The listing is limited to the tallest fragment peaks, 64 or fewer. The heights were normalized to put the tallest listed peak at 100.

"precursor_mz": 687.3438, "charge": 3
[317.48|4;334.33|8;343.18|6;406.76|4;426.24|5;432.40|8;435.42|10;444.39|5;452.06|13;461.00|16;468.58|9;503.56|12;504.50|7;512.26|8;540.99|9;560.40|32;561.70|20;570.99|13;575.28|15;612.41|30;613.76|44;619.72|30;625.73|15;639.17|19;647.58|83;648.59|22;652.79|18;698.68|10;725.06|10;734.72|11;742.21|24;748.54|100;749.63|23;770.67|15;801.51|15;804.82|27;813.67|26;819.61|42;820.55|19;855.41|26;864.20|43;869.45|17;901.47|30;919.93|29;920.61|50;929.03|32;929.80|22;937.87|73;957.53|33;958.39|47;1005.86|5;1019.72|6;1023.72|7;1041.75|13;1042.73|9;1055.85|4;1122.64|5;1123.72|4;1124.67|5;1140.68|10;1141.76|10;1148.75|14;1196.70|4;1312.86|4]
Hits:
  GEFTGTYITAVTATSNE(+57.02)IK	0.65
Labelled peaks: {"560.40": "y4", "647.58": "y5", "748.54": "y6", "819.61": "y7", "920.61": "y8", "461.00": "y8 2+", "1019.72": "y9", "652.79": "y12 2+", "734.72": "y13 2+", "813.67": "y15 2+", "864.20": "y16 2+", "937.87": "y17 2+", "334.33": "b3", "435.42": "b4", "869.45": "b8", "1041.75": "b10", "1140.68": "b11", "570.99": "b11 2+", "1312.86": "b13", "957.53": "b18 2+", "801.51": "y7-H2O", "575.28": "b6-H2O", "1122.64": "b11-H2O", "612.41": "b12-H2O 2+", "698.68": "b14-H2O 2+", "742.21": "b15-H2O 2+", "648.59": "y5 isotope", "749.63": "y6 isotope", "820.55": "y7 isotope", "1042.73": "b10 isotope", "1123.72": "b11-H2O isotope"}

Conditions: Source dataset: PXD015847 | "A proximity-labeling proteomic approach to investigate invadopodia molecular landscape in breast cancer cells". Sample source (organism): Homo sapiens. BioID proximity biotinylation was used to map the in-cell neighbours of the invadopodia protein Tks5 in MDA-MB-231 breast cancer cells seeded on gelatin. Biotinylated proteins captured from cells expressing full-length Tks5-BirA*, PX-domain-deleted Tks5-BirA* (short form, not localized to invadopodia) or BirA* alone were compared by label-free quantification, with biological duplicates each injected three times. The enzyme used for digestion was trypsin. Instrument | LTQ Orbitrap Velos. MS2 resolution: low (0.5 m/z tolerance).